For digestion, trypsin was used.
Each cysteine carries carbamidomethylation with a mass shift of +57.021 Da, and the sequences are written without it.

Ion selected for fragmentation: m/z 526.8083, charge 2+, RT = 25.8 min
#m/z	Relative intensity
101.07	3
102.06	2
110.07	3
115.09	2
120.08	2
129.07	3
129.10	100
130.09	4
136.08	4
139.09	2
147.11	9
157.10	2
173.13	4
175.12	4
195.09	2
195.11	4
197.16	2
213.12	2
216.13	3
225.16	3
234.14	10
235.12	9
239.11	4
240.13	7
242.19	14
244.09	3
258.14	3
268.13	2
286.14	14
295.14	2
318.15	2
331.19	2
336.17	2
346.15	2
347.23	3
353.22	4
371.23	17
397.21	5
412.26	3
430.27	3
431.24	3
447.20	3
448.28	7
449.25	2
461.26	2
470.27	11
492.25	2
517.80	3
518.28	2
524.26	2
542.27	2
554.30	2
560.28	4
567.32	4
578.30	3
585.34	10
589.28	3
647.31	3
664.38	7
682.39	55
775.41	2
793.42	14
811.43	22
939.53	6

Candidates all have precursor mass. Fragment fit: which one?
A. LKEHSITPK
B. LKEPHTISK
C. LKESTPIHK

Answer: B
Counting the matched b and y ions gives 7 for A, 11 for B and 7 for C.

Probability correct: 0.99
Labelled peaks: y1-H2O 129.10 | y6 682.39 | y7 811.43 | b3 371.23 | y7-H2O 793.42 | b2 242.19 | y8++ 470.27 | y2 234.14 | y5 585.34 | int PH 235.12 | y1 147.11 | y4 448.28 | int KE-H2O 240.13 | y6-H2O 664.38 | y8 939.53 | y7-H2O++ 397.21 | y1-NH3 130.09 | b3-H2O 353.22 | int HT 239.11 | y5-H2O 567.32 | b2-NH3 225.16 | imm. H 110.07 | y2-H2O 216.13 | y3 347.23 | int KE 258.14 | y4-H2O 430.27 | parent-H2O++ 517.80 | y8-H2O++ 461.26 | int PHT 336.17 | imm. E 102.06 | int PHTI 449.25 | int KEPH 492.25 | int PHT-H2O 318.15